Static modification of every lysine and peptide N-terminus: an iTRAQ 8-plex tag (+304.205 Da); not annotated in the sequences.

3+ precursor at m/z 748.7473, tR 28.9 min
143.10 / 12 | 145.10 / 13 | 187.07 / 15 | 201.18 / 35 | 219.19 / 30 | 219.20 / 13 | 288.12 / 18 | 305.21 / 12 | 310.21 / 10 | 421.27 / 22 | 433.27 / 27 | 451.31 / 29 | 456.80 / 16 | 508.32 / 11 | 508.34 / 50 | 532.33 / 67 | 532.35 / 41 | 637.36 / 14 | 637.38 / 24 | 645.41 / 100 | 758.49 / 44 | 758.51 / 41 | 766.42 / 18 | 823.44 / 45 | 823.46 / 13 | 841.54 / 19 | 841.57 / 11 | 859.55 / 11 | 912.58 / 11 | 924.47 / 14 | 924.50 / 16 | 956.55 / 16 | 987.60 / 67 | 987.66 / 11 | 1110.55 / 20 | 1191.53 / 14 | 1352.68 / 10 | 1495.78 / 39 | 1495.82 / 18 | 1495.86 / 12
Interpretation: GAVIITAGFGETGEEGK 0.99
PTMs: only the fixed ones
Explained intensity: 57%
Source protein: acetate--CoA ligase (ADP-forming) (TEU_00495, A0A097QR24)
Residues the ladder does not order: G1-A2, A7-G8, G10-E11
Identified fragments:
* 187.07 = GE internal
* 288.12 = GET internal
* 433.27 = b2
* 451.31 = y1
* 508.34 = y2
* 532.33 = b3
* 637.38 = y3
* 645.41 = b4
* 758.51 = b5
* 766.42 = y4
* 823.44 = y5
* 841.54 = b6-H2O
* 859.55 = b6
* 912.58 = b7-H2O
* 924.50 = y6
* 987.60 = b8
* 1110.55 = y8

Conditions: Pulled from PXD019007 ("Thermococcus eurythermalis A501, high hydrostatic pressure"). Sample organism: Thermococcus eurythermalis. Sample details: strain: A501; material: cells; medium: Thermococcales rich medium; genome: CP008887-CP008888. The protein sample was treated with trypsin for digestion. MS instrument: TripleTOF 5600.